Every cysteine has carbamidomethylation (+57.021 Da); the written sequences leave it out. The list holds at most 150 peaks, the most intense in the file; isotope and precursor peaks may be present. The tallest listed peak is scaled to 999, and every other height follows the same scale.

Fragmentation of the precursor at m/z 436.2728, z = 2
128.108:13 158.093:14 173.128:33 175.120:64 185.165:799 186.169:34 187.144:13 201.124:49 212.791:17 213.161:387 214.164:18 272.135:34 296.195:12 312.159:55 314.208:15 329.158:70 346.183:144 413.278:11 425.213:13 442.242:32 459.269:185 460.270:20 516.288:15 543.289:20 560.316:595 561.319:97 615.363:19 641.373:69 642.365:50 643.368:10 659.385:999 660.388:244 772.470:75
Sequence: VIVTIGNR
Est. probability: 0.99
Chemical formula: C38H70N12O11 | Error: +2.7 ppm | Explained intensity: 96% | Backbone bonds with an ion: 6 of 7 | Taxon: Brucella abortus | Observed mass: 870.531 Da
Peak annotations: 175.120 y1; 346.183 y3; 459.269 y4; 560.316 y5; 659.385 y6; 772.470 y7; 213.161 b2; 413.278 b4; 158.093 y1-NH3; 272.135 y2-NH3; 329.158 y3-NH3; 442.242 y4-NH3; 543.289 y5-NH3; 641.373 y6-H2O; 642.365 y6-NH3; 185.165 a2; 173.128 internal-VT-CO; 201.124 internal-VT; 314.208 internal-IVT; 186.169 a2 13C; 214.164 b2 13C; 460.270 y4 13C; 561.319 y5 13C; 643.368 y6-NH3 13C; 660.388 y6 13C

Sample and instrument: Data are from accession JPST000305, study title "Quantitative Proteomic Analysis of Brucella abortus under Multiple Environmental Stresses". The sample is from Brucella abortus. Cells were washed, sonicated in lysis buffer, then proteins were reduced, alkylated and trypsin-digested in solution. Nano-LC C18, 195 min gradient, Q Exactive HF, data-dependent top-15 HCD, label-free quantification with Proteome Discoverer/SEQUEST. The sample: strain: 104-M; material: cells. Digested with trypsin.